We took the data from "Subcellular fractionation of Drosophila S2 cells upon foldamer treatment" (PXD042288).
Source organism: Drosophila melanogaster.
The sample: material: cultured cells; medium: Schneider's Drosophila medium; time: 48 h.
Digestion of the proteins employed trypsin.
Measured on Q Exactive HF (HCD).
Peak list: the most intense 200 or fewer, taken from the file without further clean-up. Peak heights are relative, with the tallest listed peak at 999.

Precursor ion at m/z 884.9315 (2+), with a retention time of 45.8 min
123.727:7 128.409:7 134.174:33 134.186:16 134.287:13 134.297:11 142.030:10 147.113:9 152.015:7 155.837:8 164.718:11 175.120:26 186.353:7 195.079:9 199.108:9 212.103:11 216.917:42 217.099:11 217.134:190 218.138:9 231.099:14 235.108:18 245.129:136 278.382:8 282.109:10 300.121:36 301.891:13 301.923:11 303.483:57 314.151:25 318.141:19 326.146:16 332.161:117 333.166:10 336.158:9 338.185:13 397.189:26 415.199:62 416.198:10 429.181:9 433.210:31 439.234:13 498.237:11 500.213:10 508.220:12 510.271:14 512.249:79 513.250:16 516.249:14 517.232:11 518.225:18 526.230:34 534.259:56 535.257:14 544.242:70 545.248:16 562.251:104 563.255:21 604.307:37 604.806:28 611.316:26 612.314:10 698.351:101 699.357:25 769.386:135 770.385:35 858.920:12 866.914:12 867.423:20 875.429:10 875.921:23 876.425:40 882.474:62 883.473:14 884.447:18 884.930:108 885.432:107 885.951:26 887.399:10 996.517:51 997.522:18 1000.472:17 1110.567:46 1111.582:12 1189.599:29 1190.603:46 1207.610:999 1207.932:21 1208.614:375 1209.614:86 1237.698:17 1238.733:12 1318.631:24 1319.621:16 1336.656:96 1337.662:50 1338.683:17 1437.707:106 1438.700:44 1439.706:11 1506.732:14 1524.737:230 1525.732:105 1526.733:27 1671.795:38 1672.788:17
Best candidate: PFSTEPNNLASVSSYR [99%]
PTMs: none; Molecular formula: C77H117N21O27; Theoretical neutral mass: 1767.8428 Da; Precursor error: +3.2 ppm; Matched intensity: 86%; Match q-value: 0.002; Observed mass: 1767.848 Da; Order not fixed by the main ion series: none
Fragment annotation:
| m/z | ion |
|---|---|
| 1207.61 | y11 |
| 1208.61 | y11 iso1 |
| 1524.74 | y14 |
| 217.13 | a2 |
| 245.13 | b2 |
| 769.39 | y7 |
| 332.16 | b3 |
| 884.93 | parent^2+ |
| 885.43 | parent^2+ iso1 |
| 1437.71 | y13 |
| 1525.73 | y14 iso1 |
| 562.25 | b5 |
| 698.35 | y6 |
| 1336.66 | y12 |
| 1209.61 | y11 iso2 |
| 512.25 | y4 |
| 544.24 | b5-H2O |
| 882.47 | y8 |
| 415.20 | b4-H2O |
| 534.26 | a5 |
| 996.52 | y9 |
| 1337.66 | y12 iso1 |
| 1190.60 | y11-NH3 |
| 1110.57 | y10 |
| 1438.70 | y13 iso1 |
| 876.43 | parent-NH3^2+ |
| 1671.80 | y15 |
| 604.31 | y11^2+ |
| 770.39 | y7 iso1 |
| 433.21 | b4 |
| 1189.60 | y11-H2O |
| 604.81 | y11^2+ iso1 |
| 1526.73 | y14 iso2 |
| 175.12 | y1 |
| 611.32 | y5 |
| 314.15 | b3-H2O |
| 699.36 | y6 iso1 |
| 1318.63 | y12-H2O |
| 875.92 | parent-H2O^2+ |
| 563.26 | b5 iso1 |
| 997.52 | y9 iso1 |
| 235.11 | int(FS) |
| 1672.79 | y15 iso1 |
| 1000.47 | b9 |
| 545.25 | b5-H2O iso1 |
| 513.25 | y4 iso1 |
| 326.15 | int(PNN) |
| 883.47 | y8 iso1 |
| 1506.73 | y14-H2O |
| 510.27 | int(PNNLA) |
| 231.10 | int(TE) |
| 439.23 | int(PNNL) |
| 338.19 | y2 |
| 212.10 | int(PN) |
| 1439.71 | y13 iso2 |
| 217.10 | int(FS-H2O) |
| 887.40 | b8 |
| 333.17 | b3 iso1 |
| 612.31 | y5 iso1 |
| 218.14 | a2 iso1 |
| 336.16 | int(FST) |